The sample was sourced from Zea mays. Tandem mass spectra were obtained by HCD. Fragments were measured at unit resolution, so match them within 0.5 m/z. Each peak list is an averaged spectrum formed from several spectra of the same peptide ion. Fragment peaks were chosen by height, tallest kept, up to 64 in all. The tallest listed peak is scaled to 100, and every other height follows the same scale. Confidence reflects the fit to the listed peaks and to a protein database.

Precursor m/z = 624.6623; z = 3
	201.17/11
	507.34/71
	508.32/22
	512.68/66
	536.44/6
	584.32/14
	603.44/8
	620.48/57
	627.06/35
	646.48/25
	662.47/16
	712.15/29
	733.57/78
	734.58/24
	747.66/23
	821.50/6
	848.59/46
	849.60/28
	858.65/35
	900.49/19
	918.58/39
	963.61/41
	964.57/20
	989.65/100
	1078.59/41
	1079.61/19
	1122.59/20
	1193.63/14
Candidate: RRPVAVDDDDLLGAFGR
Assignment confidence: firm, 99%
Alternatives: none found
Modifications: none
Molecular formula: C80H130N26O26
Backbone bonds with an ion: 10 of 16
Matched peaks:
| m/z | ion |
|---|---|
| 507.34 | y5 |
| 508.32 | y5 M+1 |
| 512.68 | b9++ |
| 603.44 | y6-NH3 |
| 620.48 | y6 |
| 627.06 | b11++ |
| 662.47 | b6-NH3 |
| 712.15 | b13++ |
| 733.57 | y7 |
| 734.58 | y7 M+1 |
| 747.66 | b14++ |
| 848.59 | y8 |
| 858.65 | y16++ |
| 963.61 | y9 |
| 964.57 | y9 M+1 |
| 1078.59 | y10 |
| 1079.61 | y10 M+1 |
| 1122.59 | b10-NH3 |
| 1193.63 | y11 |